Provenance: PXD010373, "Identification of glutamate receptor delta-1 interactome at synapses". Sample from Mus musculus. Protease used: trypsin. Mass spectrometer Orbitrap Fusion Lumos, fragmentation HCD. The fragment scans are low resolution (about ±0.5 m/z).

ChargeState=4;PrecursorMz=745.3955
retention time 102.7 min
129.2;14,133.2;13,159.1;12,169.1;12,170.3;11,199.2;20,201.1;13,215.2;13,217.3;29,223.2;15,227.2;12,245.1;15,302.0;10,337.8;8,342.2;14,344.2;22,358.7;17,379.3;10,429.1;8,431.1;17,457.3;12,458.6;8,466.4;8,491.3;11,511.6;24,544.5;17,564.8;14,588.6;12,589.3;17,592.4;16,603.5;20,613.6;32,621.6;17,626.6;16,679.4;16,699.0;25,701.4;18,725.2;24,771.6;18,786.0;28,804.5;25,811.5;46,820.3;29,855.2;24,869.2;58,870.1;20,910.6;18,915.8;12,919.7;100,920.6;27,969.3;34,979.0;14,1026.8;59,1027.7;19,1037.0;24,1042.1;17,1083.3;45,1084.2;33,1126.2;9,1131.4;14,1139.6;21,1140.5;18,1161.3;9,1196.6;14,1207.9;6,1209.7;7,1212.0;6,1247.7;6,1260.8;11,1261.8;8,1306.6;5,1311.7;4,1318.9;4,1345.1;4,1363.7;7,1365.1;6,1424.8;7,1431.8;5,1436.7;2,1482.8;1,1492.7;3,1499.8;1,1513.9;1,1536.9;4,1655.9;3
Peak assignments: {"544.5": "y9^2+", "1363.7": "y11 +IY", "1492.7": "y12 +E", "811.5": "y13^2+ +E", "869.2": "y14^2+ +D", "919.7": "y15^2+ +T", "613.6": "y15^3+", "969.3": "y16^2+ +V", "1026.8": "y17^2+ +D", "1083.3": "y18^2+ +L", "1139.6": "y19^2+ +L", "1260.8": "y21^2+ +EI", "245.1": "b2 +ML", "701.4": "b6", "679.4": "b12^2+", "227.2": "b2-18", "217.3": "a2", "910.6": "y15-18^2+ or b8-17"}
Possible peptides:
#1 MLLTEILLDVTDEEIYYVAKDAHRK [confident, 99%]
Modified residues: none | Elemental formula: C134H216N32O42S | Precursor mass error: +2.0 ppm | Share of listed intensity explained: 38% | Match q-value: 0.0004 | Protein: Arginine/serine-rich protein PNISR (Pnisr, A2AJT4) | Protein positions: 340-364 | Taxon: Mus musculus | Observed mass: 2977.553 Da | Order not shown by the fragments: M1-L2, L3-T4, E5-I6, I15-Y16, Y17-K25